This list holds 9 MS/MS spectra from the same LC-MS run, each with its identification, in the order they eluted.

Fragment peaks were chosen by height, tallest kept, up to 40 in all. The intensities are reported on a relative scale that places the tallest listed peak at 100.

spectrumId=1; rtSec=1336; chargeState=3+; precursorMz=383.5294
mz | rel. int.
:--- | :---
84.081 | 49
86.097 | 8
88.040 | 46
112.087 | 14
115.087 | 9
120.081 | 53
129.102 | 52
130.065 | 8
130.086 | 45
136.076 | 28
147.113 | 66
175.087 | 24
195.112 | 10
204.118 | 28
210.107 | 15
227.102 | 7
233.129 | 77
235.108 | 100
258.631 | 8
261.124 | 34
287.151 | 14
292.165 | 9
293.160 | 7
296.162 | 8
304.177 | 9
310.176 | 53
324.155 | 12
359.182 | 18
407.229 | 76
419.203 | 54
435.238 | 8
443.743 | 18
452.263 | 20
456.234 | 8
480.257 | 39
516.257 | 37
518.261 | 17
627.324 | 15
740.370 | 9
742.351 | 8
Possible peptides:
#1 DFRPPEPYK, probability 0.99
Modifications: none
Formula: C54H77N13O15
Intensity explained: 87%
Backbone bonds with an ion: 6 of 8
Order not shown by the fragments: D1-F2, P5-E6
Fragment annotation: 84.081 = immonium K-17, 88.040 = a1, 112.087 = immonium R-17, 120.081 = immonium F, 129.102 = y1-18, 130.086 = y1-17, 136.076 = immonium Y, 147.113 = y1, 195.112 = PP internal, 204.118 = y3(2+), 210.107 = b3(2+), 227.102 = PE internal, 233.129 = PY-28 internal, 235.108 = a2, 258.631 = b4(2+), 261.124 = PY internal, 292.165 = y2-18, 296.162 = y7(3+), 304.177 = FR internal, 310.176 = y2, 324.155 = PPE internal, 407.229 = y3, 419.203 = b3, 443.743 = y7(2+), 480.257 = RPPE internal, 516.257 = b4, 518.261 = y4-18, 742.351 = b6

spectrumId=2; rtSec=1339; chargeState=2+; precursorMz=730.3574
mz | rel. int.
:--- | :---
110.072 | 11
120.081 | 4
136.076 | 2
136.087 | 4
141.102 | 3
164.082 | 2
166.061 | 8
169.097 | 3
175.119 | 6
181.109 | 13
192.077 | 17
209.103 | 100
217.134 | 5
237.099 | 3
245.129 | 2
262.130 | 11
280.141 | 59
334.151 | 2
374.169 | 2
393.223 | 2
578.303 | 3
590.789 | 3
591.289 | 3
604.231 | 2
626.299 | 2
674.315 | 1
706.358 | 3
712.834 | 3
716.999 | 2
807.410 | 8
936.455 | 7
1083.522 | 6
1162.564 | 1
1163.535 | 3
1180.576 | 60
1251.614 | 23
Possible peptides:
#1 AHAPFETQANFAR, probability 0.99
Modifications: none
Formula: C65H94N20O19
Intensity explained: 88%
Backbone bonds with an ion: 9 of 12
Order not shown by the fragments: A1-H2, A9-N10, F11-A12
Fragment annotation: 110.072 = immonium H, 120.081 = immonium F, 141.102 = AP-28 internal, 169.097 = AP internal, 175.119 = y1, 181.109 = a2, 209.103 = b2, 217.134 = PF-28 internal, 245.129 = PF internal, 262.130 = b3-18, 280.141 = b3, 374.169 = PFE internal, 393.223 = y3, 578.303 = y5, 590.789 = y10(2+), 591.289 = y10(2+) isotope, 674.315 = PFETQA internal, 706.358 = y6, 807.410 = y7, 936.455 = y8, 1083.522 = y9, 1162.564 = y10-18, 1163.535 = y10-17, 1180.576 = y10, 1251.614 = y11

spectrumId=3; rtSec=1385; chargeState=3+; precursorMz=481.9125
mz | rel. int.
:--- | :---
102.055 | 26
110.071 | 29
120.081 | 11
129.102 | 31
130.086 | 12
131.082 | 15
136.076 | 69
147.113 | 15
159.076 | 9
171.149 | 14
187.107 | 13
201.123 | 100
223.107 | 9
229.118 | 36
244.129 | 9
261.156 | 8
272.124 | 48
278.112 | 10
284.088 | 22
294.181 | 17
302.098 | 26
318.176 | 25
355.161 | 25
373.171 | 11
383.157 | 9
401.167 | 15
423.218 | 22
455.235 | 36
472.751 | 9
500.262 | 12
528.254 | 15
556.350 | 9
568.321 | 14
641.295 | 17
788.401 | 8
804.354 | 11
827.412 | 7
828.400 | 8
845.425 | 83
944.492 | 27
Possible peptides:
#1 VEGDVVGGYLHGNK, probability 0.99
Modifications: none
Formula: C63H98N18O21
Intensity explained: 81%
Backbone bonds with an ion: 10 of 13
Order not shown by the fragments: V1-E2, G3-D4, G8-Y9
Fragment annotation: 102.055 = immonium E, 110.071 = immonium H, 129.102 = y1-18, 130.086 = y1-17, 131.082 = y2(2+), 136.076 = immonium Y, 147.113 = y1, 201.123 = a2, 229.118 = b2, 244.129 = y2-17, 261.156 = y2, 272.124 = GDV internal, 278.112 = GGY internal, 284.088 = EGD-18 internal, 302.098 = EGD internal, 318.176 = y3, 373.171 = a4, 383.157 = b4-18, 401.167 = b4, 423.218 = y8(2+), 455.235 = y4, 472.751 = y9(2+), 568.321 = y5, 788.401 = y7, 828.400 = y8-17, 845.425 = y8, 944.492 = y9

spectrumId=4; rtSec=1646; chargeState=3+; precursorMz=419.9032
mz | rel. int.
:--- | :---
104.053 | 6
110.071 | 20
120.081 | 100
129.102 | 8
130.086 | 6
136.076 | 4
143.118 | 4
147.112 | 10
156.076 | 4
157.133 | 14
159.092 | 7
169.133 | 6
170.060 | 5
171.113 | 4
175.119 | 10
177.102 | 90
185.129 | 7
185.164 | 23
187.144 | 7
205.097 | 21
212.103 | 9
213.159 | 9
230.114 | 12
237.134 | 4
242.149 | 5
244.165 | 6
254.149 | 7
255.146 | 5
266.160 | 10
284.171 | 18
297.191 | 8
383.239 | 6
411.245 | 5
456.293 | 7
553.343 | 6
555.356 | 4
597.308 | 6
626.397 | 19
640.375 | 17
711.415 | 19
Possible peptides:
#1 GFAGTLASGIVHK, probability 0.99
Modifications: none
Formula: C57H92N16O16
Intensity explained: 77%
Backbone bonds with an ion: 7 of 12
Order not shown by the fragments: G1-F2, A3-L6, G9-I10
Fragment annotation: 110.071 = immonium H, 120.081 = immonium F, 129.102 = y1-18, 130.086 = y1-17, 143.118 = GI-28 internal, 147.112 = y1, 157.133 = LA-28 internal, 171.113 = GI internal, 177.102 = a2, 185.129 = LA internal, 185.164 = IV-28 internal, 205.097 = b2, 212.103 = AGT-18 internal, 213.159 = IV internal, 230.114 = AGT internal, 237.134 = VH internal, 266.160 = y2-18, 284.171 = y2, 383.239 = y3, 553.343 = y5, 640.375 = y6, 711.415 = y7

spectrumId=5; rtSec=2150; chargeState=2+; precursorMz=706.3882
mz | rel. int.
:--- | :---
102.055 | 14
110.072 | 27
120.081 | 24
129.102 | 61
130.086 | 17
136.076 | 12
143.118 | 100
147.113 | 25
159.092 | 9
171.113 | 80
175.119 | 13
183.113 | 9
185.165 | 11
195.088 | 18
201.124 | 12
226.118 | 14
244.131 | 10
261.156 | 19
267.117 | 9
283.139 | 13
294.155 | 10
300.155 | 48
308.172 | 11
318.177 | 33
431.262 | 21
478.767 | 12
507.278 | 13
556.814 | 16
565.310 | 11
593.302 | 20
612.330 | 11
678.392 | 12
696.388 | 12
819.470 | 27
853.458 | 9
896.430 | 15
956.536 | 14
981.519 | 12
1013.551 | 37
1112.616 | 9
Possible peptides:
#1 GIEVGHIFQLGNK, probability 0.99
Modifications: none
Formula: C64H102N18O18
Intensity explained: 84%
Backbone bonds with an ion: 10 of 12
Order not shown by the fragments: G1-I2, I7-F8
Fragment annotation: 102.055 = immonium E, 110.072 = immonium H, 120.081 = immonium F, 129.102 = y1-18, 130.086 = y1-17, 143.118 = a2, 147.113 = y1, 171.113 = b2, 195.088 = GH internal, 244.131 = y2-17, 261.156 = y2, 294.155 = VGH internal, 300.155 = b3, 308.172 = GHI internal, 318.177 = y3, 431.262 = y4, 478.767 = y8(2+), 507.278 = y9(2+), 556.814 = y10(2+), 565.310 = a6, 593.302 = b6, 612.330 = y11-18(2+), 819.470 = y7, 853.458 = b8, 956.536 = y8, 981.519 = b9, 1013.551 = y9, 1112.616 = y10

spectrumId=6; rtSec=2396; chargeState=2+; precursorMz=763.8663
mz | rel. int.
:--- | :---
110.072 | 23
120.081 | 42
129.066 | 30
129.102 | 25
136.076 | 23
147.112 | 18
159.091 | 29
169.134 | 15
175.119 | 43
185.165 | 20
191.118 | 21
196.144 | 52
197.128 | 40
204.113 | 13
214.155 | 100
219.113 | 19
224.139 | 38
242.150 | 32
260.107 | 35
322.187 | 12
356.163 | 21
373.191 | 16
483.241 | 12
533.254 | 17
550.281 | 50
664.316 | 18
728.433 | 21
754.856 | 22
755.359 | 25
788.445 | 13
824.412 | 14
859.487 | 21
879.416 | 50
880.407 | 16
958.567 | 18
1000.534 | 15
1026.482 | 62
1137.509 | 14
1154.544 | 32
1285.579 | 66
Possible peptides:
#1 QIMQFNTNPMFR, probability 0.99
Modifications: none
Formula: C67H103N19O18S2
Intensity explained: 60%
Backbone bonds with an ion: 7 of 11
Order not shown by the fragments: Q1-I2, N6-N8, P9-M10
Fragment annotation: 120.081 = immonium F, 175.119 = y1, 214.155 = a2, 224.139 = b2-18, 242.150 = b2, 260.107 = MQ internal, 322.187 = y2, 356.163 = b3-17, 373.191 = b3, 483.241 = b4-18, 533.254 = y4-17, 550.281 = y4, 754.856 = parent-18(2+), 755.359 = parent-17(2+), 879.416 = y7, 1026.482 = y8, 1137.509 = y9-17, 1154.544 = y9, 1285.579 = y10

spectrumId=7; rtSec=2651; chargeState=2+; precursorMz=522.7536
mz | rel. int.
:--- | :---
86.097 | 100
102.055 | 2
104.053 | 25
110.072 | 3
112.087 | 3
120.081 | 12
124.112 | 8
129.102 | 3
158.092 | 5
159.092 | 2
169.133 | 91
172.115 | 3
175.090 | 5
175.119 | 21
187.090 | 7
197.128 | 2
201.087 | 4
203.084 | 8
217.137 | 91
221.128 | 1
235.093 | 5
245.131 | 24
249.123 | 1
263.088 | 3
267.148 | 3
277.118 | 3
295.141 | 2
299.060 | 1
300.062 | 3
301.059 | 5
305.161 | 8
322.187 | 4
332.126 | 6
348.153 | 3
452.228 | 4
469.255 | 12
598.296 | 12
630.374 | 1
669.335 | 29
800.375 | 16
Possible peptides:
#1 IMMAEFFR, probability 0.99
Modifications: none
Formula: C48H73N11O11S2
Intensity explained: 76%
Backbone bonds with an ion: 6 of 7
Order not shown by the fragments: I1-M2
Fragment annotation: 86.097 = immonium L/I, 102.055 = immonium E, 104.053 = immonium M, 112.087 = immonium R-17, 120.081 = immonium F, 158.092 = y1-17, 175.090 = MA-28 internal, 175.119 = y1, 201.087 = AE internal, 203.084 = MA internal, 217.137 = a2, 235.093 = MM-28 internal, 245.131 = b2, 249.123 = EF-28 internal, 263.088 = MM internal, 267.148 = FF-28 internal, 277.118 = EF internal, 295.141 = FF internal, 305.161 = y2-17, 322.187 = y2, 332.126 = MAE internal, 348.153 = AEF internal, 452.228 = y3-17, 469.255 = y3, 598.296 = y4, 669.335 = y5, 800.375 = y6

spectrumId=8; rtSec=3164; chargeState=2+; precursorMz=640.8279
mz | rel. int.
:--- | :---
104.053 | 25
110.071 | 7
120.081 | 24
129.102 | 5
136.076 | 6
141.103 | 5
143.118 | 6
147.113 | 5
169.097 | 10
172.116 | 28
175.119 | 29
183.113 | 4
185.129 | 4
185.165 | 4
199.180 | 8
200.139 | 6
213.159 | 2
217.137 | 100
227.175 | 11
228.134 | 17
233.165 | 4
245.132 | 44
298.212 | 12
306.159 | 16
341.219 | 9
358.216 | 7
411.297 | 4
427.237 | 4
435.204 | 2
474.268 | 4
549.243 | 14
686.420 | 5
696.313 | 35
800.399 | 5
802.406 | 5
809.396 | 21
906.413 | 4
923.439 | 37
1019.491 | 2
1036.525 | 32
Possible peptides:
#1 MLLNLFNEMR, probability 0.99
Modifications: none
Formula: C56H93N15O15S2
Intensity explained: 78%
Backbone bonds with an ion: 8 of 9
Order not shown by the fragments: M1-L2
Fragment annotation: 104.053 = immonium M, 120.081 = immonium F, 175.119 = y1, 199.180 = LL-28 internal, 200.139 = LN-28 internal, 217.137 = a2, 227.175 = LL internal, 228.134 = LN internal, 245.132 = b2, 306.159 = y2, 341.219 = LLN internal, 358.216 = b3, 435.204 = y3, 549.243 = y4, 696.313 = y5, 809.396 = y6, 906.413 = y7-17, 923.439 = y7, 1019.491 = y8-17, 1036.525 = y8

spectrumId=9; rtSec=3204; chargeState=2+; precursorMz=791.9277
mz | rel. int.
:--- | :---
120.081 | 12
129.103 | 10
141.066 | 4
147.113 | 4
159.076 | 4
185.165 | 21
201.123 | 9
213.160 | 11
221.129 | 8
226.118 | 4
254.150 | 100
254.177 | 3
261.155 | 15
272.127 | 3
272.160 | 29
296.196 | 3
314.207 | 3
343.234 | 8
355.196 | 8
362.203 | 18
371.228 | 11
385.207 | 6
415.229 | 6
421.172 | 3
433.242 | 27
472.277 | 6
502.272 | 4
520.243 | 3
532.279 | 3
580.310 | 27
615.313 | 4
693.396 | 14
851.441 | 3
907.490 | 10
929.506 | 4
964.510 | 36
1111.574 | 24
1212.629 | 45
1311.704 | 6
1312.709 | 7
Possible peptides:
#1 GTLVTFGDVLFATNK, probability 0.99
Modifications: none
Formula: C73H115N17O22
Intensity explained: 91%
Backbone bonds with an ion: 12 of 14
Order not shown by the fragments: G1-T2, D8-V9
Fragment annotation: 120.081 = immonium F, 129.103 = y1-18, 141.066 = b2-18, 147.113 = y1, 159.076 = b2, 185.165 = LV-28 internal, 201.123 = VT internal, 213.160 = LV internal, 254.150 = b3-18, 261.155 = y2, 272.160 = b3, 296.196 = TLV-18 internal, 314.207 = TLV internal, 343.234 = a4, 362.203 = y3, 371.228 = b4, 385.207 = GDVL internal, 415.229 = y4-18, 421.172 = TFGD internal, 433.242 = y4, 472.277 = b5, 580.310 = y5, 693.396 = y6, 907.490 = y8, 964.510 = y9, 1111.574 = y10, 1212.629 = y11, 1311.704 = y12, 1312.709 = y12 isotope

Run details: The protease used was trypsin. The measurements were made on Q Exactive.